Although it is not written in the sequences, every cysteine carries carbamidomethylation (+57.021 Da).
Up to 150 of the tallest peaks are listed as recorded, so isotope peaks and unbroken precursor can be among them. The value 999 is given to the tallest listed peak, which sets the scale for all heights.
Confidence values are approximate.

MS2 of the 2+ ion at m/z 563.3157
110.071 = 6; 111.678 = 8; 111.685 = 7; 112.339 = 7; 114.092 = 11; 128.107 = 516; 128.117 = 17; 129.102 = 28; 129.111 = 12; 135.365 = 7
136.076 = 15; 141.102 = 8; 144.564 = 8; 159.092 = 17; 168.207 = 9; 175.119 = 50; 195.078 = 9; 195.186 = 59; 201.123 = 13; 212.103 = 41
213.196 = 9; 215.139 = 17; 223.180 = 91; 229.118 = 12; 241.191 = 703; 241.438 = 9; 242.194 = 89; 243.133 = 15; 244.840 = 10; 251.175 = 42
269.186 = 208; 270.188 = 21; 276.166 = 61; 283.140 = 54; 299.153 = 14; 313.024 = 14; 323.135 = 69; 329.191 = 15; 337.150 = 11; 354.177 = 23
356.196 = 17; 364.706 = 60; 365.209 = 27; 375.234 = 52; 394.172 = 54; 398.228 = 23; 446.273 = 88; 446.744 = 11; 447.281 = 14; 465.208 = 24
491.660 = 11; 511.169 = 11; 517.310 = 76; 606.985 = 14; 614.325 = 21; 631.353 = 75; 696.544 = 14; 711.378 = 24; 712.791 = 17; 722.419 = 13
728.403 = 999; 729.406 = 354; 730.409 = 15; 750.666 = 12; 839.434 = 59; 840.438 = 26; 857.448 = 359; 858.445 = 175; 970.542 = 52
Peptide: [+42.0106]-LIEPNAAVTR (very strong, 99%)
PTMs: acetylation on the N-terminus; Elemental formula: C49H84N14O16; Calculated mass: 1124.6190 Da; Precursor mass error: -1.9 ppm; Matched intensity: 86%; Bonds covered: 8 of 9; Source protein: 4-hydroxy-2-oxoglutarate aldolase, mitochondrial (HOGA1, Q86XE5); Protein positions: 272-281; Species: Homo sapiens; Measured neutral mass: 1124.617 Da; Stretches of unproven order: L1-I2
Fragment assignments: [(128.107, "a1+"), (129.111, "a1+ 13C"), (175.119, "y1+"), (201.123, "internal VT"), (212.103, "internal PN"), (215.139, "internal IE-CO"), (241.191, "a2+"), (242.194, "a2+ 13C"), (243.133, "internal IE"), (251.175, "b2-H2O+"), (269.186, "b2+"), (270.188, "b2+ 13C"), (276.166, "y2+"), (283.140, "internal PNA"), (354.177, "internal PNAA"), (356.196, "y7-NH3++"), (364.706, "y7++"), (365.209, "y7++ 13C"), (375.234, "y3+"), (398.228, "b3+"), (446.273, "y4+"), (447.281, "y4+ 13C"), (517.310, "y5+"), (614.325, "y6-NH3+"), (631.353, "y6+"), (711.378, "y7-NH3+"), (728.403, "y7+"), (729.406, "y7+ 13C"), (730.409, "y7+ 13C2"), (839.434, "y8-H2O+"), (840.438, "y8-H2O+ 13C"), (857.448, "y8+"), (858.445, "y8+ 13C")]

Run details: Organism of origin: Homo sapiens. The proteins underwent trypsin digestion. Acquired with HCD fragmentation.